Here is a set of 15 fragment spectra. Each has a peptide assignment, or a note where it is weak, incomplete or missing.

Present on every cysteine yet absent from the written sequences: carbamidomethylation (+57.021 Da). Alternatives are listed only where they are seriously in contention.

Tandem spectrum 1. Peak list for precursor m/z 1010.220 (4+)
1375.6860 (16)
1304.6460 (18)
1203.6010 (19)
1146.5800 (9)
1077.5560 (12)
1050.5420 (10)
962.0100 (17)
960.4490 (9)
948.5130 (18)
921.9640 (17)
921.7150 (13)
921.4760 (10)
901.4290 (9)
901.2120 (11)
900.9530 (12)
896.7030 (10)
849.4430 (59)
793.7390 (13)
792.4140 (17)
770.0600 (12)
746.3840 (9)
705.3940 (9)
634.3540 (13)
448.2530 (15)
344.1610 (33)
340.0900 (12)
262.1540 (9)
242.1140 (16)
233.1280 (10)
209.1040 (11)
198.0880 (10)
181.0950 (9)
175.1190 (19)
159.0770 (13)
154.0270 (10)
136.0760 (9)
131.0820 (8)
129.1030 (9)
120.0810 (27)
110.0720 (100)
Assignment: SAT[+79.9663]PYGQNHAGSAIPRPVLETQHAATGS[+79.9663]EVGSASVSVSR isolated at M+1
Match confidence: likely, 70%
Runners-up: S[+79.9663]ATPYGQNHAGSAIPRPVLETQHAATGS[+79.9663]EVGSASVSVSR isolated at M+1, unlikely, 5%
Assigned peaks (best match): 110.0720 = imm(H) | 131.0820 = a2 | 136.0760 = imm(Y) | 159.0770 = b2 | 175.1190 = y1 | 209.1040 = internal-HA | 242.1140 = b3-H3PO4 | 262.1540 = y2 | 340.0900 = b3 | 448.2530 = y4 | 634.3540 = y6 | 705.3940 = y7 | 792.4140 = y8 | 849.4430 = y9 | 948.5130 = y10 | 1077.5560 = y11 | 1146.5800 = y12-H3PO4 | 1203.6010 = y13-H3PO4 | 1304.6460 = y14-H3PO4 | 1375.6860 = y15-H3PO4

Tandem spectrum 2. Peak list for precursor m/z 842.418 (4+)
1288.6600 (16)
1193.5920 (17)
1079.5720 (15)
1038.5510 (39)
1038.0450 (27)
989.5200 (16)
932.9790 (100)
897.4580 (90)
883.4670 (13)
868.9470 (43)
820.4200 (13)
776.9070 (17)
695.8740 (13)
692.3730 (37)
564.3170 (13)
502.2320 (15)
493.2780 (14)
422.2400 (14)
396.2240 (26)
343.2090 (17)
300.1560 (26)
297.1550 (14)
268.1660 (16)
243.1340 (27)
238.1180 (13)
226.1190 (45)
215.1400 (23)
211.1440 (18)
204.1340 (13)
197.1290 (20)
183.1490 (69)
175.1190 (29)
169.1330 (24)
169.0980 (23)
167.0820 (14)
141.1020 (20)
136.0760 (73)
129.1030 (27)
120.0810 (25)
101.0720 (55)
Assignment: APQPVAQPSAYT[+79.9663]PIAGPSYNYFAQAPVRPAR isolated at M+1
Match confidence: likely, 80%
Runners-up: APQPVAQPS[+79.9663]AYTPIAGPSYNYFAQAPVRPAR isolated at M+1, unlikely, 20%
Assigned peaks (best match): 101.0720 = imm(Q) | 120.0810 = imm(F) | 136.0760 = imm(Y) | 141.1020 = a2 | 169.0980 = b2 | 169.1330 = internal-PV-CO | 175.1190 = y1 | 183.1490 = internal-PI-CO | 197.1290 = internal-PV | 211.1440 = internal-PI | 226.1190 = internal-PQ | 268.1660 = internal-PVA | 297.1550 = b3 | 343.2090 = y3 | 396.2240 = internal-QPVA | 422.2400 = internal-PQPV | 493.2780 = b5 | 564.3170 = b6 | 692.3730 = b7 | 776.9070 = y13(2+) | 820.4200 = y14(2+) | 868.9470 = y15(2+) | 897.4580 = y16(2+) | 932.9790 = y17(2+) | 989.5200 = y18(2+) | 1038.0450 = y19(2+) | 1038.5510 = y19(2+) 13C | 1079.5720 = y20-H3PO4(2+) | 1193.5920 = b12-H3PO4 | 1288.6600 = y24-H3PO4(2+)

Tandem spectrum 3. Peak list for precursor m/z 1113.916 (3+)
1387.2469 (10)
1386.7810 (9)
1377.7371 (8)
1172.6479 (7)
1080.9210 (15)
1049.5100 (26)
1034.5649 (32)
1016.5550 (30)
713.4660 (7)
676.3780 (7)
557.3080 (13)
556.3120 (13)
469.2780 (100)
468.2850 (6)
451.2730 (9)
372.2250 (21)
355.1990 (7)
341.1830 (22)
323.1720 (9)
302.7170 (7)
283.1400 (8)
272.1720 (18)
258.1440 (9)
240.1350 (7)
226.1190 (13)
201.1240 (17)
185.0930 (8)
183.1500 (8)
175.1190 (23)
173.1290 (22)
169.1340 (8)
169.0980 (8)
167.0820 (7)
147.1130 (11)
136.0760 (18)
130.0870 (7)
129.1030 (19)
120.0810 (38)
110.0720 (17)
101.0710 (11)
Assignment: ASLS[+79.9663]PRPLPDPTSPSRPLPIPANPMLSPPQK isolated at M+1
Match confidence: possible, 60%
Runners-up: ASLSPRPLPDPTS[+79.9663]PSRPLPIPANPMLSPPQK isolated at M+1, unlikely, 15%; AS[+79.9663]LSPRPLPDPTSPSRPLPIPANPMLSPPQK isolated at M+1, unlikely, 5%
Assigned peaks (best match): 101.0710 = imm(Q) | 129.1030 = y1-H2O | 130.0870 = y1-NH3 | 147.1130 = y1 | 167.0820 = internal-SP-H2O | 169.0980 = internal-PA | 173.1290 = internal-SL-CO | 185.0930 = internal-SP | 201.1240 = internal-SL | 226.1190 = internal-PQ | 258.1440 = y2-NH3 | 283.1400 = internal-PAN | 323.1720 = internal-PPQ | 341.1830 = b4-H3PO4 | 355.1990 = y3-NH3 | 372.2250 = y3 | 451.2730 = b9-H3PO4(2+) | 469.2780 = y4 | 556.3120 = y5 | 557.3080 = b11-H3PO4(2+) | 676.3780 = internal-PRPLPD | 1016.5550 = b10-H3PO4 | 1080.9210 = p-H3PO4(3+) | 1172.6479 = b23-H3PO4(2+)

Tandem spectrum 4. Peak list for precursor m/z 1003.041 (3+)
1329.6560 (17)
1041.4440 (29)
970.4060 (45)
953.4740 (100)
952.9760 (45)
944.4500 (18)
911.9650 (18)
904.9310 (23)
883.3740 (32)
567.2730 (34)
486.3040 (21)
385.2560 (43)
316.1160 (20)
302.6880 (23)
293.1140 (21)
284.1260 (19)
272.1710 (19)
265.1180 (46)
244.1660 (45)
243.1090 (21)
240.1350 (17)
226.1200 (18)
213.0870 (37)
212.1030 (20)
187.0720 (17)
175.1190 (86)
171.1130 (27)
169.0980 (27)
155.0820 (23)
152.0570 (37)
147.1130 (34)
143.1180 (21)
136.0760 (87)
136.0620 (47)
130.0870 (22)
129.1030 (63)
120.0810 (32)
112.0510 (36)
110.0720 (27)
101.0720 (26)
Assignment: YEPYRDDDS[+79.9663]EEEDGGQASGSGDNMFR isolated at M+1
Match confidence: unlikely, 30%
Runners-up: YEPY[+79.9663]RDDDSEEEDGGQASGSGDNMFR isolated at M+1, unlikely, 25%
Assigned peaks (best match): 101.0720 = imm(Q) | 120.0810 = imm(F) | 136.0760 = imm(Y) | 175.1190 = y1 | 243.1090 = internal-GGQ | 265.1180 = a2 | 293.1140 = b2 | 567.2730 = y4 | 883.3740 = y8 | 970.4060 = y9 | 1041.4440 = y10

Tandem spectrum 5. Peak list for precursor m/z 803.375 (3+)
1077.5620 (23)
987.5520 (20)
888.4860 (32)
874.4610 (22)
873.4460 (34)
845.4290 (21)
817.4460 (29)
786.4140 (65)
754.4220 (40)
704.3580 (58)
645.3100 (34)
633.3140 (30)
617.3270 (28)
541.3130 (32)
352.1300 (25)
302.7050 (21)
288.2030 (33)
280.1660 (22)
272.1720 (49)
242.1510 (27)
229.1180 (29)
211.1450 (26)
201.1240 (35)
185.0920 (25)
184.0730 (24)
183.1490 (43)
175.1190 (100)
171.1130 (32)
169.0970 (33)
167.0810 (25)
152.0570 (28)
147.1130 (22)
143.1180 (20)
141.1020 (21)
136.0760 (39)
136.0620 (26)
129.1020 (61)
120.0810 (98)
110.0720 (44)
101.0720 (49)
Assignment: HSSHLAPET[+79.9663]PTSPLSPASPSATR
Match confidence: unlikely, 30%
Runners-up: HSSHLAPETPTS[+79.9663]PLSPASPSATR, unlikely, 20%; HSSHLAPETPT[+79.9663]SPLSPASPSATR, unlikely, 5%
Assigned peaks (best match): 110.0720 = imm(H) | 175.1190 = y1 | 633.3140 = b6 | 786.4140 = y8 | 873.4460 = y9

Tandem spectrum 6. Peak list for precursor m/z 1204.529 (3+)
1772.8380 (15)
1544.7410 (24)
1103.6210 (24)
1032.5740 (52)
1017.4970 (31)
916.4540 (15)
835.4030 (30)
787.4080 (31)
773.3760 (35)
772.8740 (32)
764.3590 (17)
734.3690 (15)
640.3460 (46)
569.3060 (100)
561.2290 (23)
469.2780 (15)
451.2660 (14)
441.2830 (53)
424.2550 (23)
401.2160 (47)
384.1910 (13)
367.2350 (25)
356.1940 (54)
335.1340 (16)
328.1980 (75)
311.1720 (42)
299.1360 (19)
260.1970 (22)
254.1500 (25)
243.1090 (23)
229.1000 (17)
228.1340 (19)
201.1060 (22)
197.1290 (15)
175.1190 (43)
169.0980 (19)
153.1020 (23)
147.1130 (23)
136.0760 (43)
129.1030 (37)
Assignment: TSGNS[+79.9663]GQQQTYGNYLSAPMPSNTQTEFAPAPER isolated at M+2
Match confidence: unlikely, 25%
Runners-up: TS[+79.9663]GNSGQQQTYGNYLSAPMPSNTQTEFAPAPER isolated at M+2, unlikely, 20%; TSGNSGQQQTY[+79.9663]GNYLSAPMPSNTQTEFAPAPER isolated at M+2, unlikely, 10%; TSGNSGQQQTYGNY[+79.9663]LSAPMPSNTQTEFAPAPER isolated at M+2, unlikely, 10%
Assigned peaks (best match): 136.0760 = imm(Y) | 175.1190 = y1 | 299.1360 = internal-PSN | 335.1340 = internal-YGN | 384.1910 = y3-NH3 | 401.2160 = y3 | 569.3060 = y5 | 640.3460 = y6 | 764.3590 = y14-NH3(2+) | 772.8740 = y14(2+) | 773.3760 = y14(2+) 13C | 787.4080 = y7 | 916.4540 = y8 | 1017.4970 = y9 | 1544.7410 = y14 | 1772.8380 = y16

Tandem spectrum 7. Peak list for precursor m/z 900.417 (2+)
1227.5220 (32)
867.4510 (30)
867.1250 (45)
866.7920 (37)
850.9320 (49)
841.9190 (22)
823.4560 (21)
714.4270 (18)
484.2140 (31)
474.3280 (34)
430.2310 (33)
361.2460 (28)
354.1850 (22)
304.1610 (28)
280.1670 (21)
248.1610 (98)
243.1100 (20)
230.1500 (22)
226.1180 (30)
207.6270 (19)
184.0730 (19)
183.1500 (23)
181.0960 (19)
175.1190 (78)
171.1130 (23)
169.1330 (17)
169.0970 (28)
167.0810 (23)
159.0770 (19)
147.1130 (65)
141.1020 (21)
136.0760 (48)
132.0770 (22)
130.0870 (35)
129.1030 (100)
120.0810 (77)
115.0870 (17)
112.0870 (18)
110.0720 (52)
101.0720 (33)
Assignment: ERES[+79.9663]GQGESVADLLTK isolated at M+1
Match confidence: possible, 60%
Runners-up: ERESGQGES[+79.9663]VADLLTK isolated at M+1, unlikely, 30%
Assigned peaks (best match): 101.0720 = imm(Q) | 112.0870 = imm(R-NH3) | 129.1030 = y1-H2O | 130.0870 = y1-NH3 | 147.1130 = y1 | 230.1500 = y2-H2O | 243.1100 = internal-GQG | 248.1610 = y2 | 361.2460 = y3 | 474.3280 = y4 | 484.2140 = b4-H3PO4 | 850.9320 = p-H3PO4(2+) | 1227.5220 = b12-H3PO4

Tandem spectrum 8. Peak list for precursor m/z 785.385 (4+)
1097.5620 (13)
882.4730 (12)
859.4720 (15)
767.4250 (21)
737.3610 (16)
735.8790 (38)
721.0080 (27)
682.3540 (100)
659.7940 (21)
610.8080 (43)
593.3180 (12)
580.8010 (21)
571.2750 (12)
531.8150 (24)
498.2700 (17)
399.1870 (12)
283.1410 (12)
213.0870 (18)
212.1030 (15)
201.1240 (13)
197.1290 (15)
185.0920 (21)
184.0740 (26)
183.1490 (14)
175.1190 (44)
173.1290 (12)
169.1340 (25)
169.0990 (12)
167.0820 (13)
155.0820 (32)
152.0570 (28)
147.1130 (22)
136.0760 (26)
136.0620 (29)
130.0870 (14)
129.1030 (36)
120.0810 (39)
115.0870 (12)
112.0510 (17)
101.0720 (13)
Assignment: SPS[+79.9663]PGTLANANPGLPVSDTALSGASLPSPPER isolated at M+1
Match confidence: unlikely, 35%
Runners-up: S[+79.9663]PSPGTLANANPGLPVSDTALSGASLPSPPER isolated at M+1, unlikely, 15%
Assigned peaks (best match): 167.0820 = b2-H2O | 175.1190 = y1 | 185.0920 = b2 | 283.1410 = internal-ANP | 399.1870 = internal-PVSD | 498.2700 = y4 | 571.2750 = internal-PVSDTA | 682.3540 = y6 | 882.4730 = y8 | 1097.5620 = y11

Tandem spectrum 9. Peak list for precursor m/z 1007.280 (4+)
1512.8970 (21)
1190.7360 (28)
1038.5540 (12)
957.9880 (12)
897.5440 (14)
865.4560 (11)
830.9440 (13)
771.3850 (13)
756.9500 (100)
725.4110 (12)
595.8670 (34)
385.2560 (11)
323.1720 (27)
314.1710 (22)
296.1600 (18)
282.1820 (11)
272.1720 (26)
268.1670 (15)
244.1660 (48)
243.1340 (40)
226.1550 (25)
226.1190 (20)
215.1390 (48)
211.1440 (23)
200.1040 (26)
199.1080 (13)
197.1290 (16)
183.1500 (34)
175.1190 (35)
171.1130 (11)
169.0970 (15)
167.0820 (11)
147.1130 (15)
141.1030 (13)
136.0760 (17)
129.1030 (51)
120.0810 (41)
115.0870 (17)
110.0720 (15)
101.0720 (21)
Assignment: LEAVKDDPLGPLGAST[+79.9663]PTATDTPLAPPQPPLKEQLPLR isolated at M+2
Match confidence: unlikely, 25%
Runners-up: LEAVKDDPLGPLGASTPTATDT[+79.9663]PLAPPQPPLKEQLPLR isolated at M+2, unlikely, 15%; LEAVKDDPLGPLGAS[+79.9663]TPTATDTPLAPPQPPLKEQLPLR isolated at M+2, unlikely, 10%; LEAVKDDPLGPLGASTPTAT[+79.9663]DTPLAPPQPPLKEQLPLR isolated at M+2, unlikely, 5%
Assigned peaks (best match): 101.0720 = imm(Q) | 141.1030 = internal-AP-CO | 169.0970 = internal-AP | 171.1130 = internal-AV | 175.1190 = y1 | 183.1500 = internal-PL-CO | 199.1080 = internal-PT | 211.1440 = internal-PL | 215.1390 = a2 | 226.1190 = internal-PQ | 243.1340 = b2 | 268.1670 = internal-PLG | 282.1820 = internal-PLA | 296.1600 = b3-H2O | 314.1710 = b3 | 323.1720 = internal-PPQ | 385.2560 = y3 | 595.8670 = y10(2+) | 756.9500 = y13(2+) | 771.3850 = b7 | 897.5440 = y16(2+) | 1038.5540 = b10 | 1190.7360 = y10 | 1512.8970 = y13

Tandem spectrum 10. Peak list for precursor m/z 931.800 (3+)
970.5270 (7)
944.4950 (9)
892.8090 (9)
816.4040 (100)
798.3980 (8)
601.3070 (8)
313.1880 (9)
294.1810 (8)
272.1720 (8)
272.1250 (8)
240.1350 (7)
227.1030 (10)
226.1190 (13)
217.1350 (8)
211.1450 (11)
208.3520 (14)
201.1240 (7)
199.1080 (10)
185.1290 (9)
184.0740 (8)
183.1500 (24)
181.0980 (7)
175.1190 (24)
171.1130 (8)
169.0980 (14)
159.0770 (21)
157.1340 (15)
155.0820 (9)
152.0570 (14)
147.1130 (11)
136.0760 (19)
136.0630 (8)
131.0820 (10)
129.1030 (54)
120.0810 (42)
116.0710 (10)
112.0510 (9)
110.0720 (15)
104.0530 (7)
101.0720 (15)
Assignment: SAVGDTVIARPTGMTT[+79.9663]PLKPSAPAMSR isolated at M+1
Match confidence: unlikely, 35%
Runners-up: SAVGDTVIARPTGMT[+79.9663]TPLKPSAPAMSR isolated at M+1, unlikely, 15%; SAVGDTVIARPT[+79.9663]GMTTPLKPSAPAMSR isolated at M+1, unlikely, 5%
Assigned peaks (best match): 104.0530 = imm(M) | 131.0820 = a2 | 159.0770 = b2 | 175.1190 = y1 | 240.1350 = b3-H2O | 272.1250 = internal-VGD | 313.1880 = internal-KPS | 798.3980 = y8-H2O | 816.4040 = y8 | 944.4950 = y9 | 970.5270 = b10

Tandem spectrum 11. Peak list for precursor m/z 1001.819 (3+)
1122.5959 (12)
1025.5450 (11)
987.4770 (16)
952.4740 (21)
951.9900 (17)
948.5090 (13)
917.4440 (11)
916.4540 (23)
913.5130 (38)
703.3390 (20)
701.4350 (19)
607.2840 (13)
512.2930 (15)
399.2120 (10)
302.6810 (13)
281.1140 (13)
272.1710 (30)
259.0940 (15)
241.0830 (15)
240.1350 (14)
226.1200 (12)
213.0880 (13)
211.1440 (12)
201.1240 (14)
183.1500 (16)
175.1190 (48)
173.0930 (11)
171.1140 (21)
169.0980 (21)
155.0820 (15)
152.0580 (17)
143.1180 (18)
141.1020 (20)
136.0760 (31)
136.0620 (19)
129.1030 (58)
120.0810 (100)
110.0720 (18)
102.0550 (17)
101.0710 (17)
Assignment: KQSIVS[+79.9663]TSTYSAALGEEEQPDLSTKPR isolated at M+1
Match confidence: unlikely, 15%
Runners-up: KQS[+79.9663]IVSTSTYSAALGEEEQPDLSTKPR isolated at M+1, unlikely, 10%; KQSIVSTSTYS[+79.9663]AALGEEEQPDLSTKPR isolated at M+1, unlikely, 10%; KQSIVSTSTY[+79.9663]SAALGEEEQPDLSTKPR isolated at M+1, unlikely, 5%
Assigned peaks (best match): 101.0710 = imm(Q) | 102.0550 = imm(E) | 120.0810 = b2-H2O(2+) | 136.0760 = imm(Y) | 175.1190 = y1 | 240.1350 = b2-NH3 | 272.1710 = y2 | 701.4350 = y6 | 913.5130 = y8 | 987.4770 = y18-NH3(2+)

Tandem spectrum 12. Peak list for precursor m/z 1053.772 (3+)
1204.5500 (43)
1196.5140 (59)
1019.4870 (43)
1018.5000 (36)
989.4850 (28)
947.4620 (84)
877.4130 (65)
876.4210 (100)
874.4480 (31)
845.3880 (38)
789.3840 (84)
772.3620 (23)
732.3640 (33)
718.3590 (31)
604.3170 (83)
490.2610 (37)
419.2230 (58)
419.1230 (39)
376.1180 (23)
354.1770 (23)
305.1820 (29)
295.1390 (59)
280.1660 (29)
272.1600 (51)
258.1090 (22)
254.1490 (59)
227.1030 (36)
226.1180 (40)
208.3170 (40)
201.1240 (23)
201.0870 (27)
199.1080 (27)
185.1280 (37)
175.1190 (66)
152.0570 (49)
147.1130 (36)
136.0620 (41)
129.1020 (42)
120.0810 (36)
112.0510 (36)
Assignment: MGDDM[+15.9949]EVDNAPLS[+79.9663]PQQEDAAASGGANANSAK isolated at M+2
Match confidence: likely, 80%
Runners-up: MGDDM[+15.9949]EVDN[+0.9840]APLS[+79.9663]PQQEDAAASGGANANSAK isolated at M+1, unlikely, 5%
Assigned peaks (best match): 129.1020 = y1-H2O | 147.1130 = y1 | 201.1240 = y2-NH3 | 258.1090 = internal-DAA | 305.1820 = y3 | 354.1770 = internal-PQQ | 419.1230 = b4 | 419.2230 = y4 | 490.2610 = y5 | 732.3640 = y8 | 772.3620 = y9-NH3 | 789.3840 = y9 | 876.4210 = y10 | 947.4620 = y11 | 1018.5000 = y12 | 1204.5500 = y14

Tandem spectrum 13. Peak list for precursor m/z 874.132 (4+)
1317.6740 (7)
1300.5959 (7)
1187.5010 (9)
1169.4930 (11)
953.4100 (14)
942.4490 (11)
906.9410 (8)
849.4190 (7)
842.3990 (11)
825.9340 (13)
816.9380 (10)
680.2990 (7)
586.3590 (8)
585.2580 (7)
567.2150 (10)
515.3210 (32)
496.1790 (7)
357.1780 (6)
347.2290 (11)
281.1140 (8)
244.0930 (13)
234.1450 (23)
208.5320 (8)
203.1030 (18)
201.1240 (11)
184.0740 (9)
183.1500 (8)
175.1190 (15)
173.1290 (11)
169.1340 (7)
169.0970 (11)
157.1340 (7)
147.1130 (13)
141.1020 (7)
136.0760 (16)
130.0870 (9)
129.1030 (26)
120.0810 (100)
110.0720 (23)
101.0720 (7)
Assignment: GNDSVSHANAFSLLADAGDHPGS[+79.9663]PPSASAS[+79.9663]PALSK isolated at M+1
Match confidence: unlikely, 35%
Runners-up: GNDSVSHANAFSLLADAGDHPGS[+79.9663]PPSAS[+79.9663]ASPALSK isolated at M+1, unlikely, 10%; GNDSVSHANAFSLLADAGDHPGS[+79.9663]PPS[+79.9663]ASASPALSK isolated at M+1, unlikely, 5%
Assigned peaks (best match): 110.0720 = imm(H) | 120.0810 = imm(F) | 129.1030 = y1-H2O | 130.0870 = y1-NH3 | 141.1020 = internal-PA-CO | 147.1130 = y1 | 169.0970 = internal-PA | 201.1240 = y4-NH3(2+) | 234.1450 = y2 | 244.0930 = internal-DAG | 347.2290 = y3 | 515.3210 = y5 | 585.2580 = b12-H2O(2+) | 953.4100 = b10 | 1169.4930 = b12-H2O | 1187.5010 = b12 | 1300.5959 = b13

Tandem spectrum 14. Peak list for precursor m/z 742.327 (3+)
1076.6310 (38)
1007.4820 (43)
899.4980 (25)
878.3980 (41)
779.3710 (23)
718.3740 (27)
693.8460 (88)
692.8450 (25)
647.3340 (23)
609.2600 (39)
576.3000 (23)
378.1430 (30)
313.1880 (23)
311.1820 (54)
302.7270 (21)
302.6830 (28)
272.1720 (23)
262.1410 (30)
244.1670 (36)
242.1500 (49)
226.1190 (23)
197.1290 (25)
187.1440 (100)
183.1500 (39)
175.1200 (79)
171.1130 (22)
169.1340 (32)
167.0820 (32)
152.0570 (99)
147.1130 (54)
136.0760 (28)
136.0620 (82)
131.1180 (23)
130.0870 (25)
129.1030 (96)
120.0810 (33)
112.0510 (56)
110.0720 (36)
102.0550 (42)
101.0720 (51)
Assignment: LQAAHEEVELQAS[+79.9663]EPTS[+79.9663]PK isolated at M+1
Match confidence: likely, 65%
Runners-up: LQAAHEEVELQAS[+79.9663]EPT[+79.9663]SPK isolated at M+1, unlikely, 20%
Assigned peaks (best match): 101.0720 = imm(Q) | 102.0550 = imm(E) | 110.0720 = imm(H) | 129.1030 = y1-H2O | 130.0870 = y1-NH3 | 147.1130 = y1 | 242.1500 = b2 | 244.1670 = y2 | 313.1880 = b3 | 609.2600 = y5 | 779.3710 = b7 | 1007.4820 = b9

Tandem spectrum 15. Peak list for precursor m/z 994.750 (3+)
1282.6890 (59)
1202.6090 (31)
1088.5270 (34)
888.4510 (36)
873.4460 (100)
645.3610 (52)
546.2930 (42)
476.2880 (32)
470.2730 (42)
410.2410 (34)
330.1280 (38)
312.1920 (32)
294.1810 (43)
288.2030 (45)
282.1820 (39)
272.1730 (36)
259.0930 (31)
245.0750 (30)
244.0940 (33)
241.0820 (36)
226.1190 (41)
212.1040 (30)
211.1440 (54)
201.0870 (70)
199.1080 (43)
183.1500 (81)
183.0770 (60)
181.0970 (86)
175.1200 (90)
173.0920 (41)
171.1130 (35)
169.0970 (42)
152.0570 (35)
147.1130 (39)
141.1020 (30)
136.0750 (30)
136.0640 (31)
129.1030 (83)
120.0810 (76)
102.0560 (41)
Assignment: TSVS[+79.9663]VGT[+79.9663]PVADQFADEEAEDQVEELR isolated at M+1
Match confidence: unlikely, 20%
Runners-up: TS[+79.9663]VSVGT[+79.9663]PVADQFADEEAEDQVEELR isolated at M+1, unlikely, 10%; T[+79.9663]SVSVGT[+79.9663]PVADQFADEEAEDQVEELR isolated at M+1, unlikely, 10%; T[+79.9663]S[+79.9663]VSVGTPVADQFADEEAEDQVEELR isolated at M+1, unlikely, 5%
Assigned peaks (best match): 102.0560 = imm(E) | 120.0810 = imm(F) | 175.1200 = y1 | 288.2030 = y2 | 546.2930 = y4 | 645.3610 = y5 | 888.4510 = y7 | 1088.5270 = y9

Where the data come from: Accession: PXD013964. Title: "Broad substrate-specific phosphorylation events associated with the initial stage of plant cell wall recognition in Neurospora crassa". Sampled organism(s): Neurospora crassa. Digestion enzyme: trypsin. The mass spectrometer was Q Exactive.